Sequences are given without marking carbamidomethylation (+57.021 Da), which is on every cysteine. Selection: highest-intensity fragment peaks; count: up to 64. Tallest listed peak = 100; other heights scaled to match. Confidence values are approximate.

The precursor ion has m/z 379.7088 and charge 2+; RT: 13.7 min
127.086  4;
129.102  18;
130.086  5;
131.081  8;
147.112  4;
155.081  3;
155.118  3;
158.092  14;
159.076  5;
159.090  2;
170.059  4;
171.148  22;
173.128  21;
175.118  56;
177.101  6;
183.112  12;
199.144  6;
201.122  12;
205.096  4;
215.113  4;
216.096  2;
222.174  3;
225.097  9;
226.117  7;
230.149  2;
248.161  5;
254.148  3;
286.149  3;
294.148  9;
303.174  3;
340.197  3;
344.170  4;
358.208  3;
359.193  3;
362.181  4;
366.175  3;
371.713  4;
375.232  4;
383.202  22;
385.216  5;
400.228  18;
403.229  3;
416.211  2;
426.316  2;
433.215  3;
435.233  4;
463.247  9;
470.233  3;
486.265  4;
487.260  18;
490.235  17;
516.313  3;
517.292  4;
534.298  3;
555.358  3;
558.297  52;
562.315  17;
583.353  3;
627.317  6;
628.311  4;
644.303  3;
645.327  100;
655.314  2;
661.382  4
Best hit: ISASPQR
ID confidence: secure
Modified residues: none | Molecular formula: C31H55N11O11 | Calculated mass: 757.4083 Da | Mass error: -6.9 ppm | Matched intensity: 61% | Cleavages seen: 6 of 6 | Observed mass: 757.403 Da | Residues whose order the peaks leave open: none
Annotated peaks: {"131.08": "int SA-CO", "158.09": "y1-NH3", "159.08": "int SA", "173.13": "a2", "175.12": "y1", "183.11": "b2-H2O", "201.12": "b2", "226.12": "int PQ", "254.15": "b3-H2O", "286.15": "y2-NH3", "303.17": "y2", "359.19": "b4", "383.20": "y3-NH3", "400.23": "y3", "470.23": "y4-NH3", "487.26": "y4", "558.30": "y5", "627.32": "y6-H2O", "645.33": "y6"}

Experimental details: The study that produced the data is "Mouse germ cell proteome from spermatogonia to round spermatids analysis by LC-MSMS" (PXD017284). This one is from Mus musculus. Sample details: material: male germ cells; fraction: fraction 2. Proteolysis: trypsin. Instrument: Q Exactive HF (fragmentation by HCD).